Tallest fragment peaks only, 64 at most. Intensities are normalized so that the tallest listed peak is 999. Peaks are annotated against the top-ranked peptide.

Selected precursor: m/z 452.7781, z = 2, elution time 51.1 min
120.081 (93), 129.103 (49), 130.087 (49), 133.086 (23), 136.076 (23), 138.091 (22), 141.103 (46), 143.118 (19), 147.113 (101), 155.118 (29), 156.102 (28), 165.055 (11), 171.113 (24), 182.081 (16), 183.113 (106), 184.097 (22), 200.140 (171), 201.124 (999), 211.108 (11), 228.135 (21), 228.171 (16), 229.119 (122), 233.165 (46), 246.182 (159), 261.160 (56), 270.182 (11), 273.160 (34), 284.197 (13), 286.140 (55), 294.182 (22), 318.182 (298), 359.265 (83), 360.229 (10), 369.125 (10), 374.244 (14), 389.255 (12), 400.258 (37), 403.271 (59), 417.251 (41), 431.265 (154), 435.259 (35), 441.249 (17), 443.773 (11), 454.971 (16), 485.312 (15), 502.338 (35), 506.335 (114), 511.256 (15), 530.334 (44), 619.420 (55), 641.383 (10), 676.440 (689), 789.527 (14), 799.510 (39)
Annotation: imm. F (120.081), y1-H2O (129.103), y1-NH3 (130.087), int. LG-CO (143.118), y1 (147.113), int. LG (171.113), a2 (201.124), b2-H2O (211.108), y2-H2O (228.171), b2 (229.119), int. LF-CO (233.165), y2 (246.182), int. LF (261.160), int. LGL (284.197), b3 (286.140), int. GLF (318.182), y3 (359.265), int. FIV (360.229), int. LFI (374.244), int. LGLF (431.265), precursor-H2O^2 (443.773), y4 (506.335), y5 (619.420), y6 (676.440), y7 (789.527)
Peptide call: N(deam)LGLFIVK, probability 99%
Modified residues: deamidation on N1
Formula: C44H73N9O11
Theoretical neutral mass: 903.5430 Da
Backbone bonds with an ion: 7 of 7
Protein: CCA tRNA nucleotidyltransferase 1, mitochondrial (TRNT1, Q96Q11)
Taxon: Homo sapiens
Precursor neutral mass: 903.542 Da

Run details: Origin (species): Homo sapiens. Cleaved with trypsin. Fragmentation was carried out by HCD.